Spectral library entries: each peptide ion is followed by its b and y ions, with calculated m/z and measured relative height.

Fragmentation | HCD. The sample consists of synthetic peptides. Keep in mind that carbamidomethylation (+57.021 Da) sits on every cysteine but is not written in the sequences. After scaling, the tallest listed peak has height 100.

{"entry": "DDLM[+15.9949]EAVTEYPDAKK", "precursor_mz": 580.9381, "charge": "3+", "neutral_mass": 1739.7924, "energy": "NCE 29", "msms": [[147.113, 18, "y1"], [231.061, 26, "b2"], [275.208, 6, "y2"], [279.666, 26, "y5²⁺"], [344.145, 15, "b3"], [346.245, 15, "y3"], [361.198, 11, "y6²⁺"], [461.272, 8, "y4"], [476.243, 14, "y8²⁺"], [491.181, 10, "b4"], [525.777, 7, "y9²⁺"], [558.325, 100, "y5"], [561.295, 12, "y10²⁺"], [620.223, 11, "b5"], [625.817, 21, "y11²⁺"], [691.260, 21, "b6"], [699.334, 38, "y12²⁺"], [721.388, 46, "y6"], [755.877, 25, "y13²⁺"], [790.329, 11, "b7"], [813.390, 3, "y14²⁺"], [850.430, 22, "y7"], [891.376, 3, "b8"], [951.478, 45, "y8"], [1020.419, 2, "b9"], [1050.547, 13, "y9"], [1121.584, 9, "y10"], [1250.626, 6, "y11"]]}

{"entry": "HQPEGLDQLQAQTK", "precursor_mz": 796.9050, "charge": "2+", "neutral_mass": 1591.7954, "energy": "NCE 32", "msms": [[147.113, 3, "y1"], [248.160, 8, "y2"], [266.125, 95, "b2"], [376.219, 2, "y3"], [447.256, 10, "y4"], [453.209, 2, "b8²⁺"], [509.751, 2, "b9²⁺"], [575.315, 9, "y5"], [662.326, 3, "b6"], [664.346, 3, "y12²⁺"], [688.399, 6, "y6"], [777.353, 2, "b7"], [816.457, 9, "y7"], [905.411, 5, "b8"], [931.484, 6, "y8"], [1018.495, 5, "b9"], [1101.590, 9, "y10"], [1146.554, 3, "b10"], [1217.591, 3, "b11"], [1230.632, 4, "y11"], [1327.685, 100, "y12"], [1345.650, 2, "b12"]]}

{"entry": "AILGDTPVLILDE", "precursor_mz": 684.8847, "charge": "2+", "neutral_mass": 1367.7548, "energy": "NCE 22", "msms": [[148.060, 31, "y1"], [185.128, 11, "b2"], [263.087, 92, "y2"], [298.213, 8, "b3"], [355.234, 2, "b4"], [376.171, 98, "y3"], [470.261, 9, "b5"], [489.255, 20, "y4"], [571.309, 19, "b6"], [602.340, 16, "y5"], [668.361, 1, "b7"], [767.430, 22, "b8"], [798.461, 14, "y7"], [880.514, 58, "b9"], [899.508, 9, "y8"], [993.598, 100, "b10"], [1071.557, 3, "y10"], [1106.682, 28, "b11"], [1184.641, 3, "y11"], [1221.709, 11, "b12"]]}

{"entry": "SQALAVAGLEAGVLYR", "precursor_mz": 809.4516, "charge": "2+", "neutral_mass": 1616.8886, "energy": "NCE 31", "msms": [[175.119, 13, "y1"], [216.098, 56, "b2"], [287.135, 91, "b3"], [338.182, 7, "y2"], [400.219, 23, "b4"], [451.266, 9, "y3"], [471.256, 29, "b5"], [550.335, 4, "y4"], [570.325, 12, "b6"], [607.356, 15, "y5"], [641.362, 6, "b7"], [678.393, 20, "y6"], [807.436, 21, "y7"], [920.520, 12, "y8"], [977.541, 91, "y9"], [1048.579, 100, "y10"], [1147.647, 55, "y11"], [1218.684, 51, "y12"], [1331.768, 14, "y13"], [1402.805, 14, "y14"]]}

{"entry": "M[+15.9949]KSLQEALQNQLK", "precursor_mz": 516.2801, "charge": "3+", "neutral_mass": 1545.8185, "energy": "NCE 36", "msms": [[147.113, 44, "y1"], [260.197, 40, "y2"], [276.138, 32, "b2"], [302.660, 14, "b5²⁺"], [363.170, 19, "b3"], [367.181, 22, "b6²⁺"], [372.224, 8, "y6²⁺"], [388.255, 15, "y3"], [402.700, 7, "b7²⁺"], [476.254, 20, "b4"], [502.298, 84, "y4"], [580.292, 4, "b10²⁺"], [604.312, 26, "b5"], [630.357, 100, "y5"], [700.399, 4, "y12²⁺"], [733.355, 34, "b6"], [743.441, 96, "y6"], [804.392, 31, "b7"], [814.478, 37, "y7"], [917.476, 5, "b8"], [943.521, 21, "y8"]]}

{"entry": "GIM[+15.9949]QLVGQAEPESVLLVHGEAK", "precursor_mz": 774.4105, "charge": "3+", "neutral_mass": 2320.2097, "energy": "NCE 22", "msms": [[147.113, 5, "y1"], [171.113, 4, "b2"], [218.150, 3, "y2"], [318.148, 12, "b3"], [404.214, 3, "y4"], [446.207, 11, "b4"], [541.273, 5, "y5"], [559.291, 36, "b5"], [639.856, 14, "y12²⁺"], [658.359, 36, "b6"], [704.378, 10, "y13²⁺"], [739.896, 16, "y14²⁺"], [753.425, 9, "y7"], [803.925, 9, "y15²⁺"], [832.436, 100, "y16²⁺"], [843.439, 4, "b8"], [881.970, 81, "y17²⁺"], [938.512, 14, "y18²⁺"], [1002.542, 16, "y19²⁺"], [1052.541, 3, "b20²⁺"], [1076.059, 3, "y20²⁺"], [1278.705, 7, "y12"]]}

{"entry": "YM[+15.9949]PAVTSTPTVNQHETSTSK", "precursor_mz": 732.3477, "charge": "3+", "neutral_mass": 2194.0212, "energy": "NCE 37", "msms": [[147.113, 22, "y1"], [234.145, 33, "y2"], [311.106, 84, "b2"], [335.193, 11, "y3"], [422.225, 13, "y4"], [479.196, 12, "b4"], [516.241, 8, "y9²⁺"], [523.272, 34, "y5"], [616.299, 9, "y11²⁺"], [652.315, 31, "y6"], [664.826, 75, "y12²⁺"], [715.350, 21, "y13²⁺"], [789.374, 51, "y7"], [809.389, 9, "y15²⁺"], [917.432, 10, "y8"], [1031.475, 48, "y9"], [1130.544, 15, "y10"], [1231.591, 12, "y11"], [1328.644, 100, "y12"], [1429.692, 13, "y13"], [1516.724, 14, "y14"], [1617.771, 15, "y15"]]}